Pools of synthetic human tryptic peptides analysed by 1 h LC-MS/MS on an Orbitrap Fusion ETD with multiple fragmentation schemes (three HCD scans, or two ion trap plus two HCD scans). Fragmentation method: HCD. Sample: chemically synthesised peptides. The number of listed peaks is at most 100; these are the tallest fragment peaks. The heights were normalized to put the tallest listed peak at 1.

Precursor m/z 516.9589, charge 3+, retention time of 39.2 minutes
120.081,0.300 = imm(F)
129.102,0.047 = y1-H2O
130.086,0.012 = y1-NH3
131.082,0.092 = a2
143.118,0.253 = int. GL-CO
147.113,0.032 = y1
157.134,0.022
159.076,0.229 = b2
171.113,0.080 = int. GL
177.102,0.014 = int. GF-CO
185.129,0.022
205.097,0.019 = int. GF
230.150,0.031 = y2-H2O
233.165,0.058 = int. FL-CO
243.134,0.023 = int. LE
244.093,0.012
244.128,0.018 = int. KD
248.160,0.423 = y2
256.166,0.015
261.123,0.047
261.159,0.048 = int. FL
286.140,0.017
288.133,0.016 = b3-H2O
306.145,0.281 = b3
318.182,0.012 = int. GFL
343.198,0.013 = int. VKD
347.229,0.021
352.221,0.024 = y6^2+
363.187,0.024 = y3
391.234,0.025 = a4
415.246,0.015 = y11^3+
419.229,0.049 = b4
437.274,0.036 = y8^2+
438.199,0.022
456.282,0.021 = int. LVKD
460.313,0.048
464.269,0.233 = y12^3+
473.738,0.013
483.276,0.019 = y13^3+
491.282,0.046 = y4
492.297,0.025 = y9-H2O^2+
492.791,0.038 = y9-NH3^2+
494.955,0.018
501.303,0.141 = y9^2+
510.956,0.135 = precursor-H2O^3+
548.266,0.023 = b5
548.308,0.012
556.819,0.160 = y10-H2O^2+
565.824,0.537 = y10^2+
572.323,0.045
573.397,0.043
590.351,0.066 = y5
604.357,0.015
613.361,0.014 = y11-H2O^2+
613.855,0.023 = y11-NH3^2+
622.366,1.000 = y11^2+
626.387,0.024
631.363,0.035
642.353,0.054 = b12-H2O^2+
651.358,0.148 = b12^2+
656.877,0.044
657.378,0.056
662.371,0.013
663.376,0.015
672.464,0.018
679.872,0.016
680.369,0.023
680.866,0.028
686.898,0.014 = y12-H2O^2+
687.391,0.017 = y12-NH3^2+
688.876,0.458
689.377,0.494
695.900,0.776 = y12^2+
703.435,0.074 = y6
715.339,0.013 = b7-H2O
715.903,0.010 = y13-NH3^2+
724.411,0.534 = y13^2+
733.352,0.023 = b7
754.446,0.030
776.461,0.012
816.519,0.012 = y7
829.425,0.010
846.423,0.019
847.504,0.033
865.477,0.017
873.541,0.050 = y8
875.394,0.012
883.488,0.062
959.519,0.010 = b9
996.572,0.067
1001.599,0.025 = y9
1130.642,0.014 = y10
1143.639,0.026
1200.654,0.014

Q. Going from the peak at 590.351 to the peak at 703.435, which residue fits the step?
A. The spacing comes out at 113.084. That corresponds to leucine or isoleucine (L/I), residue mass 113.084.

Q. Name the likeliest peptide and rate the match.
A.
  TGFLEQGLLVKDTK [0.99]